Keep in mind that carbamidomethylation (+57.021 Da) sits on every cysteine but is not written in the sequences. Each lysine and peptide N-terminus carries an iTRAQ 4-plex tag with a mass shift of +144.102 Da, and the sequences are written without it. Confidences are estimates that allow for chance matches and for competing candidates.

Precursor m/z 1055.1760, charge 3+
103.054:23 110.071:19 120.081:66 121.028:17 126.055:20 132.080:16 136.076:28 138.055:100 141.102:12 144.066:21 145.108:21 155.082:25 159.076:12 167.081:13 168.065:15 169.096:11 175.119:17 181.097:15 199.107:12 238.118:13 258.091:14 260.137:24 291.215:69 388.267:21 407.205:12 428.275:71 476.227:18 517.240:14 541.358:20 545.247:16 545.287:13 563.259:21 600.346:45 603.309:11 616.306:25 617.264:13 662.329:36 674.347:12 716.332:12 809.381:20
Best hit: DFSSVEGVSMEPGTFNVFPCYQLHK
ID confidence: fairly confident, 90%
Calculated mass: 3162.5034 Da; Error: +0.9 ppm; Share of listed intensity explained: 55%; Bonds covered: 7 of 24; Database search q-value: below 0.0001; Protein: Collagen alpha-1(XIV) chain (COL14A1, Q05707); Location: 1242-1266; Taxon: Homo sapiens; Stretches of unproven order: S3-E6, G7-F18, P19-Q22
Assignments:
110.071 → imm H
120.081 → imm F
136.076 → imm Y
145.108 → whole tag
155.082 → int PG
159.076 → int GT
258.091 → int PC
260.137 → b(1)+
291.215 → y(1)+
407.205 → b(2)+
428.275 → y(2)+
476.227 → b(3)-H2O+
517.240 → int PGTFN
541.358 → y(3)+
545.287 → y(7)++
563.259 → b(4)-H2O+
616.306 → int PGTFNV
662.329 → b(5)-H2O+
809.381 → b(6)+

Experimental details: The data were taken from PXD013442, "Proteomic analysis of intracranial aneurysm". The sample was sourced from Homo sapiens. Conditions of this sample: material: brain vessel tissue; groups in itraq mix: control and three intracranial aneurysm subgroups (pooled). The proteins had been digested by trypsin. The spectra come from LTQ Orbitrap, and fragmentation was by HCD.